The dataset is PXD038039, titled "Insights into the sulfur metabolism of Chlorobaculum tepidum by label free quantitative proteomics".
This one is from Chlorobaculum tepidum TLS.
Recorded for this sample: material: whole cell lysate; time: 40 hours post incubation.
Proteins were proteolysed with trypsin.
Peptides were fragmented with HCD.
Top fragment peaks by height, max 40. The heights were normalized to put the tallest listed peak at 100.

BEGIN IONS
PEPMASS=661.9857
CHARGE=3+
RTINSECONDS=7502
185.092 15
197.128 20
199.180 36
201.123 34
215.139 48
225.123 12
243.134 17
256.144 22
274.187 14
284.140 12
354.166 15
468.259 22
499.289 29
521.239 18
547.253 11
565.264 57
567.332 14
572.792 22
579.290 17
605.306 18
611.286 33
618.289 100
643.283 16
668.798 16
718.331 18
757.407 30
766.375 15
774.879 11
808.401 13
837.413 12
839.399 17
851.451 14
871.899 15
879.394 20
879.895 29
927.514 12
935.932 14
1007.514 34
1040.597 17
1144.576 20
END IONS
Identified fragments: 274.187 = y2, 766.375 = y6, 837.413 = y7, 1007.514 = y9, 1144.576 = y10, 572.792 = y10^2+, 879.394 = y15^2+, 935.932 = y16^2+, 565.264 = b10-18^2+, 199.180 = a2, 879.895 = y15^2+ M+1
First choice: LLGDDYYHGLAAEYEVR
Chance of being right: 0.90
Modifications: none; Elemental formula: C90H130N22O29; Calculated monoisotopic mass: 1982.9374 Da; Backbone bonds with an ion: 7 of 16; From protein: Aminotransferase (aspC-2, Q8KCN2); Position in protein: 281-297; Protein's organism: Chlorobaculum tepidum; Order not fixed by the main ion series: G3-Y7, G9-L10, A12-E15, V16-R17